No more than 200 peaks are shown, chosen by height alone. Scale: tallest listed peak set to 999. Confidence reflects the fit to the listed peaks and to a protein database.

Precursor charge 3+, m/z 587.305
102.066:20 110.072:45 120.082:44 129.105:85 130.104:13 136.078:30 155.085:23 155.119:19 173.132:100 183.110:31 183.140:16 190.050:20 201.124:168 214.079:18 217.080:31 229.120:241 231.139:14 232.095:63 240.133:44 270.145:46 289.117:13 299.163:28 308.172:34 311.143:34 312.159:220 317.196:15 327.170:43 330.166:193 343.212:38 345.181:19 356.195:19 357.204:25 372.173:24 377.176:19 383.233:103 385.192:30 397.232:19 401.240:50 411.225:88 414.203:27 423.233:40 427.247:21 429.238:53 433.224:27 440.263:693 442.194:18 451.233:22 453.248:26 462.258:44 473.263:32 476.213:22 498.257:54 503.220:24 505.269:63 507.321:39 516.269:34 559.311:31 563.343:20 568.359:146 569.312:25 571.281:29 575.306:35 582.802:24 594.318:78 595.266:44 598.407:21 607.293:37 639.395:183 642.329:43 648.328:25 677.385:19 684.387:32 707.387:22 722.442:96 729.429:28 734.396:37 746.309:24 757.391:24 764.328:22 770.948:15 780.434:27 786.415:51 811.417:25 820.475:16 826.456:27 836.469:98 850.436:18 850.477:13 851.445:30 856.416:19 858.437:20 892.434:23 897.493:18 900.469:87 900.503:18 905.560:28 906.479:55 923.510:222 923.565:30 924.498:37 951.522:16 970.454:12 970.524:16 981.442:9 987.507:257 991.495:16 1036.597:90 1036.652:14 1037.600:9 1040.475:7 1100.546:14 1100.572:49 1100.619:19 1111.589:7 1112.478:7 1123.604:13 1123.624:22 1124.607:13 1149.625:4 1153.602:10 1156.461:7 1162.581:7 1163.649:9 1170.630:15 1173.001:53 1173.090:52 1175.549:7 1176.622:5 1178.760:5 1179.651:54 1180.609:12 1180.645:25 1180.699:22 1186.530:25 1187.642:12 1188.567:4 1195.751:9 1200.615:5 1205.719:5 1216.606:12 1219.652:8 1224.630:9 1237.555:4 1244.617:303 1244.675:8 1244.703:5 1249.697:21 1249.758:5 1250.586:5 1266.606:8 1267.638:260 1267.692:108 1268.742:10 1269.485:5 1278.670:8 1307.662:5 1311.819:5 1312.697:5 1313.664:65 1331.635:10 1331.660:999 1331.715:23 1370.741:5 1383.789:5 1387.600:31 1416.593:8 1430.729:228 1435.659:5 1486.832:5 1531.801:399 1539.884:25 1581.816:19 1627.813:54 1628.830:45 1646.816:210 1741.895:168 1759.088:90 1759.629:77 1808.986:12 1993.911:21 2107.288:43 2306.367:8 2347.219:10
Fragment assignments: 343.212 y3, 440.263 y4, 568.359 y5, 639.395 y6, 786.415 y7, 900.469 y8, 987.507 y9, 1100.572 y10, 1187.642 y11, 594.318 y11(2+), 1244.617 y12, 1331.660 y13, 1430.729 y14, 1531.801 y15, 1646.816 y16, 229.120 b2, 330.166 b3, 429.238 b4, 516.269 b5, 423.233 y4-NH3, 923.510 y9-CH4SO, 1036.597 y10-CH4SO, 1123.624 y11-CH4SO, 1180.645 y12-CH4SO, 1313.664 y13-H2O, 757.391 y15-H2O(2+), 312.159 b3-H2O, 411.225 b4-H2O, 498.257 b5-H2O, 1175.549 b12-NH3, 1627.813 b16-NH3, 201.124 a2, 401.240 a4, 232.095 internal SGS, 1037.600 y10-CH4SO isotope, 1628.830 b16-NH3 isotope
Top candidate: IDTVSGSLSNM[Oxidation]AKPRAP
Assignment confidence: 99%
Could also be: n/a
Modified residues: oxidation on M11; Chemical formula: C73H126N22O26S; Calculated monoisotopic mass: 1758.8934 Da; Bond coverage: 14 of 16; Species: Homo sapiens; Neutral mass: 1758.893 Da

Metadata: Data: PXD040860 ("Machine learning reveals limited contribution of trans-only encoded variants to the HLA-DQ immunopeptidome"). The sample under study is from Homo sapiens. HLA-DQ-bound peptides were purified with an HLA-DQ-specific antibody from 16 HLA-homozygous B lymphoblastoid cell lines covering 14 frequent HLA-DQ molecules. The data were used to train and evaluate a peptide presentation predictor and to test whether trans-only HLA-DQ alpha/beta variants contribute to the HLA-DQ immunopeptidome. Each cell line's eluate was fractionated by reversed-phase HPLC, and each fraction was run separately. Data were acquired on peptides that had not been treated with a protease. Instrument used: TripleTOF 5600.